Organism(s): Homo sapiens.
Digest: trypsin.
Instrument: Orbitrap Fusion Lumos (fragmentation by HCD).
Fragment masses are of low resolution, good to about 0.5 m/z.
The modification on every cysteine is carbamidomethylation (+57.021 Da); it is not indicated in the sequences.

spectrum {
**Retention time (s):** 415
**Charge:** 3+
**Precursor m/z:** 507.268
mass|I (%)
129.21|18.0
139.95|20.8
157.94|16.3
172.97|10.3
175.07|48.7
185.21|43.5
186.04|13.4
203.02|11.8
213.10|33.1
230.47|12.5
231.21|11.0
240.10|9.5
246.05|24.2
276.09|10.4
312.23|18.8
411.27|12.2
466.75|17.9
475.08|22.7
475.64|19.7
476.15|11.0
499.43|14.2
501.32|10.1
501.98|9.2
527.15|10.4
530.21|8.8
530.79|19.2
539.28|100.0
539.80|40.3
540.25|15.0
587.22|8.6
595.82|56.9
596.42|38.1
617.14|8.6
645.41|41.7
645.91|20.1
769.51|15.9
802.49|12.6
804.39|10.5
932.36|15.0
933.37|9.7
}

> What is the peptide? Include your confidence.
ETVIKQTMERER
ID confidence: 0.99
Close rivals: none found

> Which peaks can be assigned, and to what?
y1 (175.07), a2 (203.02), b2-H2O (213.10), b2 (231.21), b3-H2O (312.23), y6(2+) (411.27), y7(2+) (475.08), precursor-H2O(3+) (501.32), y8(2+) (539.28), y9(2+) (595.82), y10(2+) (645.41), y6-NH3 (804.39)

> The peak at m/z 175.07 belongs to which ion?
That's y1 at m/z 175.07, in other words the last residue (R), charge 1+.

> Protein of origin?
Translation machinery-associated protein 16 (TMA16, Q96EY4), residues 110 to 121.